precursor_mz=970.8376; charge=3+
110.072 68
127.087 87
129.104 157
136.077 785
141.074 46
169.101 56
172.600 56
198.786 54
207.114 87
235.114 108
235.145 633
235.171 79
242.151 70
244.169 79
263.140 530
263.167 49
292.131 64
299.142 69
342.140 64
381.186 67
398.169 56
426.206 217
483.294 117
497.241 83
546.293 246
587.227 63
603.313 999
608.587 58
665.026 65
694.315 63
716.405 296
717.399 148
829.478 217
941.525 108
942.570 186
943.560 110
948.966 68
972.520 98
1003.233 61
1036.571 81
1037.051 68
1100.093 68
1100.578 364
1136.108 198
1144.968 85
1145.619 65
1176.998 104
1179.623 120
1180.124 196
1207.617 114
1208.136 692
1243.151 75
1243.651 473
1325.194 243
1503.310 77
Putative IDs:
1) VYYAGSAGADDVEIDKSNILLIGPTGSGK: strong
Chemical formula: C128H204N32O45
Intensity explained: 50%
Bonds covered: 9 of 28
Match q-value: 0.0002
From protein: ATP-dependent Clp protease ATP-binding subunit ClpX (clpX, A0A4P6I2L7)
Residues: 96-124
Annotation: 546.293 = y6, 603.313 = y7, 716.405 = y8, 829.478 = y9, 942.570 = y10, 1100.093 = y22 2+, 1207.617 = y25 2+, 1243.151 = y26 2+, 263.140 = b2, 426.206 = b3, 497.241 = b4, 129.104 = y1-H2O, 694.315 = b7-H2O, 235.145 = a2, 292.131 = int YAG, 136.077 = immonium Y

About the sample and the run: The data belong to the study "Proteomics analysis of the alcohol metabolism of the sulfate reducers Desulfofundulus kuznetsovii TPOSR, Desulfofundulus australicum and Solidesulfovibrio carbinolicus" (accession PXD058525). Digestion enzyme: trypsin. Acquisition details: instrument Orbitrap Exploris 480, fragmentation HCD.